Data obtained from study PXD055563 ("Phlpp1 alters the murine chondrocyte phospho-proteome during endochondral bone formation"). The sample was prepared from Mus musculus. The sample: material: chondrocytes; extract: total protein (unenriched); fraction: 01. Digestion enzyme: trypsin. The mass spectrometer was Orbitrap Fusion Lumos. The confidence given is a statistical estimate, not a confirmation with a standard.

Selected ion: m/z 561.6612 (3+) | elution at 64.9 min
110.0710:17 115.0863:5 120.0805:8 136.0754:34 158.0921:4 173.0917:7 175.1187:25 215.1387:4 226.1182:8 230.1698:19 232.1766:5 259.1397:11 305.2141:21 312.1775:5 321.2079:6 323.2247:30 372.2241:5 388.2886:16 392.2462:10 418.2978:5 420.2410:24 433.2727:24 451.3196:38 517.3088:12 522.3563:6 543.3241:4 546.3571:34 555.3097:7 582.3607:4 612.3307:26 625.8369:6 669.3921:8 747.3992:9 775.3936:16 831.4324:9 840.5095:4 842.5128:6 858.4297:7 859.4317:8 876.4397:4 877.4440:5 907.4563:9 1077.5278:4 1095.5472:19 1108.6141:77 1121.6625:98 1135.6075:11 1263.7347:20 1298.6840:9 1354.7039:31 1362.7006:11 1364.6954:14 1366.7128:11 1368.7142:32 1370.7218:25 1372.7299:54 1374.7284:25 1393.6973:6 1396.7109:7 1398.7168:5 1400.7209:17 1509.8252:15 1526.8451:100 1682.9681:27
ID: [TMTpro]-QIPQATASMK[TMTpro]
Conf.: uncertain, 50%
Not ruled out: [TMTpro]-DHENIIIAK[TMTpro] with a sodium ion in place of a proton (+21.982 Da) (unlocalised) (outside chance, 10%)
Neutral mass: 1681.962 Da
Assignments, taking the likeliest candidate:
m/z 305.2141: whole tag
m/z 433.2727: b1
m/z 451.3196: y1
m/z 546.3571: b2
m/z 582.3607: y2
m/z 669.3921: y3
m/z 842.5128: b5
m/z 1682.9681: p